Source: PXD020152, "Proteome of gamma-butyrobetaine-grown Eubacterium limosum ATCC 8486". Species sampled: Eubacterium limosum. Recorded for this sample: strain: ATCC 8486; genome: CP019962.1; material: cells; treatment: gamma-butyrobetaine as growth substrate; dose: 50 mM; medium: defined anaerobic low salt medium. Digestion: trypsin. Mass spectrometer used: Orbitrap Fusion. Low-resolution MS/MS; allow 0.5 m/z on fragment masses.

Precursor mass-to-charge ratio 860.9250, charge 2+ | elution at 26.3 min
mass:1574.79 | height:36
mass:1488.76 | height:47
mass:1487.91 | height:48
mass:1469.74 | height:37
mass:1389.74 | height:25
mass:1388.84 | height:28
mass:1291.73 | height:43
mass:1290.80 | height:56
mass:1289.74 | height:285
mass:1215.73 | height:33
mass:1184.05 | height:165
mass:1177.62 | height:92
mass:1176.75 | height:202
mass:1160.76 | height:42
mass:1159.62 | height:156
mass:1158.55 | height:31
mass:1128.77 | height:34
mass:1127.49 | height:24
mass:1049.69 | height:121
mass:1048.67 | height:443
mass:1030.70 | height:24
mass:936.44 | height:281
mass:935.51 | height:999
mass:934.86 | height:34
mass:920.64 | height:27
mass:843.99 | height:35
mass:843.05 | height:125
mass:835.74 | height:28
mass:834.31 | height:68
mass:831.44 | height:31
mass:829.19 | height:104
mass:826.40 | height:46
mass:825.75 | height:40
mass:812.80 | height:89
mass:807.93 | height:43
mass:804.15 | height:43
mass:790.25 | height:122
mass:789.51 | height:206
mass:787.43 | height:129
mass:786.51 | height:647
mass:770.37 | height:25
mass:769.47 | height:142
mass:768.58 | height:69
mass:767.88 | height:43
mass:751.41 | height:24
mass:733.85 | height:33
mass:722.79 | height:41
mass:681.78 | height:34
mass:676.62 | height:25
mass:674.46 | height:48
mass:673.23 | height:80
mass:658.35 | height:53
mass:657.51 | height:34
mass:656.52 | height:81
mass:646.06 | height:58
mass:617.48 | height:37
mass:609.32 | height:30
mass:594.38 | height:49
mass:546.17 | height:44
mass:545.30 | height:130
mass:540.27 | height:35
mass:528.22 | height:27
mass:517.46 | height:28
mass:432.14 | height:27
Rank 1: GQM[+15.9949]VIQLPEDSTTASK - 0.99
Modified residues: oxidation on M3; Chemical formula: C71H121N19O28S; Calculated mass: 1719.8349 Da; Intensity explained: 68%; Bonds covered: 8 of 15; Precursor neutral mass: 1719.835 Da; Order not fixed by the main ion series: G1-M3, P8-D10, S11-A14
Assignments:
mass:1574.79 | height:36 | ann:b15
mass:1488.76 | height:47 | ann:b14+i
mass:1487.91 | height:48 | ann:b14
mass:1469.74 | height:37 | ann:b14-H2O
mass:1389.74 | height:25 | ann:y13+i
mass:1388.84 | height:28 | ann:y13
mass:1291.73 | height:43 | ann:n/a
mass:1290.80 | height:56 | ann:y12+i
mass:1289.74 | height:285 | ann:y12
mass:1215.73 | height:33 | ann:n/a
mass:1184.05 | height:165 | ann:n/a
mass:1177.62 | height:92 | ann:y11+i
mass:1176.75 | height:202 | ann:y11
mass:1160.76 | height:42 | ann:y11-NH3+i
mass:1159.62 | height:156 | ann:y11-NH3
mass:1158.55 | height:31 | ann:y11-H2O
mass:1128.77 | height:34 | ann:n/a
mass:1127.49 | height:24 | ann:b10
mass:1049.69 | height:121 | ann:y10+i
mass:1048.67 | height:443 | ann:y10
mass:1030.70 | height:24 | ann:n/a
mass:936.44 | height:281 | ann:y9+i
mass:935.51 | height:999 | ann:y9
mass:934.86 | height:34 | ann:n/a
mass:920.64 | height:27 | ann:n/a
mass:843.99 | height:35 | ann:n/a
mass:843.05 | height:125 | ann:n/a
mass:835.74 | height:28 | ann:n/a
mass:834.31 | height:68 | ann:n/a
mass:831.44 | height:31 | ann:n/a
mass:829.19 | height:104 | ann:n/a
mass:826.40 | height:46 | ann:n/a
mass:825.75 | height:40 | ann:n/a
mass:812.80 | height:89 | ann:n/a
mass:807.93 | height:43 | ann:n/a
mass:804.15 | height:43 | ann:n/a
mass:790.25 | height:122 | ann:n/a
mass:789.51 | height:206 | ann:n/a
mass:787.43 | height:129 | ann:b7+i
mass:786.51 | height:647 | ann:b7
mass:770.37 | height:25 | ann:b7-NH3+i
mass:769.47 | height:142 | ann:b7-NH3
mass:768.58 | height:69 | ann:n/a
mass:767.88 | height:43 | ann:n/a
mass:751.41 | height:24 | ann:n/a
mass:733.85 | height:33 | ann:n/a
mass:722.79 | height:41 | ann:n/a
mass:681.78 | height:34 | ann:n/a
mass:676.62 | height:25 | ann:n/a
mass:674.46 | height:48 | ann:n/a
mass:673.23 | height:80 | ann:n/a
mass:658.35 | height:53 | ann:n/a
mass:657.51 | height:34 | ann:b6-NH3+i
mass:656.52 | height:81 | ann:b6-NH3
mass:646.06 | height:58 | ann:n/a
mass:617.48 | height:37 | ann:n/a
mass:609.32 | height:30 | ann:n/a
mass:594.38 | height:49 | ann:y6
mass:546.17 | height:44 | ann:b5+i
mass:545.30 | height:130 | ann:b5
mass:540.27 | height:35 | ann:n/a
mass:528.22 | height:27 | ann:n/a
mass:517.46 | height:28 | ann:a5
mass:432.14 | height:27 | ann:b4